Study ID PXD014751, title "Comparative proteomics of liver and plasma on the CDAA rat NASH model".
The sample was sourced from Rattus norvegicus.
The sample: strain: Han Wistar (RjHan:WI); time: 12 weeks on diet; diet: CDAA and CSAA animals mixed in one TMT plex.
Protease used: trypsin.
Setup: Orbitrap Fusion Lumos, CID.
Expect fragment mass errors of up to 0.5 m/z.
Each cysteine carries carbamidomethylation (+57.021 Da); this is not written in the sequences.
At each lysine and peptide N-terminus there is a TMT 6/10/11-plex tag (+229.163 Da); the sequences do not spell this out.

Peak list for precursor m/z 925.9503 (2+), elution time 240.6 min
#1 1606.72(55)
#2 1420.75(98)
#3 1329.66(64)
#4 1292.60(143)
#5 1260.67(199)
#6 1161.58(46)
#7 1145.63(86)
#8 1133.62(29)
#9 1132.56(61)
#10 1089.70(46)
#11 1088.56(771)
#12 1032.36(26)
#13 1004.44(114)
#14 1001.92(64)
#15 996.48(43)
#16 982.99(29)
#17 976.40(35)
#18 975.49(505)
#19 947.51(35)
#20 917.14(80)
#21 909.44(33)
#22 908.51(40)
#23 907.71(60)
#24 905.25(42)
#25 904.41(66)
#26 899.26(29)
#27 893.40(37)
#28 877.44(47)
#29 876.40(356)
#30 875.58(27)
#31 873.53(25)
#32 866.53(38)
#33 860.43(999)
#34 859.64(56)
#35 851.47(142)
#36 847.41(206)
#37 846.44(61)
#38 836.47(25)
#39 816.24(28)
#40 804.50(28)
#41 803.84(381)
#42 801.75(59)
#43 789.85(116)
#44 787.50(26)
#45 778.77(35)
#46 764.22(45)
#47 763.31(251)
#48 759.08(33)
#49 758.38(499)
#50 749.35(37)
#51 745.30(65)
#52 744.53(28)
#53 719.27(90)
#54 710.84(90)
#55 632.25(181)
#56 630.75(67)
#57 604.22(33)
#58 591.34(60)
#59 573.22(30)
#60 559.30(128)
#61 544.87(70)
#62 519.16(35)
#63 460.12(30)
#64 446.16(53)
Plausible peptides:
- TDICQGALGDCWLL - very strong, 99%
Modified residues: only the fixed ones
Calculated monoisotopic mass: 1849.8905 Da
Error: -2.4 ppm
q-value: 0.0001
Precursor neutral mass: 1849.886 Da
Specificity: one end was not made by the enzyme
Stretches of unproven order: T1-D2
Explained peaks: 446.16 = b2 | 559.30 = b3 | 573.22 = y4-H2O | 591.34 = y4 | 719.27 = b4 | 745.30 = y6-H2O | 763.31 = y6 | 764.22 = y6 13C | 847.41 = b5 | 876.40 = y7 | 877.44 = y7 13C | 904.41 = b6 | 905.25 = b6 13C | 917.14 = p-H2O^2+ | 975.49 = b7 | 976.40 = b7 13C | 1004.44 = y9 | 1088.56 = b8 | 1089.70 = b8 13C | 1132.56 = y10 | 1133.62 = y10 13C | 1145.63 = b9 | 1260.67 = b10 | 1292.60 = y11 | 1420.75 = b11 | 1606.72 = b12